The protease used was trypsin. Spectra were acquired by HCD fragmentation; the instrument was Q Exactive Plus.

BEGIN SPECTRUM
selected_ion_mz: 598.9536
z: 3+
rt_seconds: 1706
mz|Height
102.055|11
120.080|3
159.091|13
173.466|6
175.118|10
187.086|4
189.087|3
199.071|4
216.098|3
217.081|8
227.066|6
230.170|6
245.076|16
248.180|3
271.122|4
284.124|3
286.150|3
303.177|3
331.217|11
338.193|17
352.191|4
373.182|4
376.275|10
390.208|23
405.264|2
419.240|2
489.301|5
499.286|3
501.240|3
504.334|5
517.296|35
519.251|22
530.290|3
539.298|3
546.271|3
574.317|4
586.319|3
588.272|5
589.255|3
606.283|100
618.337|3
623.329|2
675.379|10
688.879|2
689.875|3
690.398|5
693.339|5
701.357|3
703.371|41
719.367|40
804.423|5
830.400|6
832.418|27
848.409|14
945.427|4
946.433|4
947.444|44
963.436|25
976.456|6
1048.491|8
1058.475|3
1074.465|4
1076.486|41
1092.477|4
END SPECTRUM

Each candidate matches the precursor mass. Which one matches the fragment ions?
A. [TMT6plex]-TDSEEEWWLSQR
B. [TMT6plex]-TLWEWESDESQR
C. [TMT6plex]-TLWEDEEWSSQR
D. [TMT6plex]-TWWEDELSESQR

D
The matched b and y ions number 4 for A, 5 for B, 4 for C and 15 for D.

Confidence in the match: 0.99
Marked peaks:
m/z 102.06: imm E
m/z 159.09: imm W
m/z 175.12: y1
m/z 189.09: SE-CO internal
m/z 199.07: SE-H2O internal
m/z 216.10: SQ internal
m/z 217.08: SE internal
m/z 227.07: ED-H2O internal
m/z 230.17: cleaved tag
m/z 245.08: ED internal
m/z 286.15: y2-NH3
m/z 303.18: y2
m/z 331.22: b1
m/z 373.18: y3-NH3
m/z 390.21: y3
m/z 489.30: a2
m/z 499.29: b2-H2O
m/z 501.24: y4-H2O
m/z 517.30: b2
m/z 519.25: y4
m/z 588.27: y5-H2O
m/z 589.26: y5-NH3
m/z 606.28: y5
m/z 675.38: a3
m/z 701.36: y6-H2O
m/z 703.37: b3
m/z 719.37: y6
m/z 804.42: a4
m/z 830.40: y7-H2O
m/z 832.42: b4
m/z 848.41: y7
m/z 945.43: y8-H2O
m/z 946.43: y8-H2O M+1
m/z 947.44: b5
m/z 963.44: y8
m/z 1048.49: a6
m/z 1058.48: b6-H2O
m/z 1074.47: y9-H2O
m/z 1076.49: b6
m/z 1092.48: y9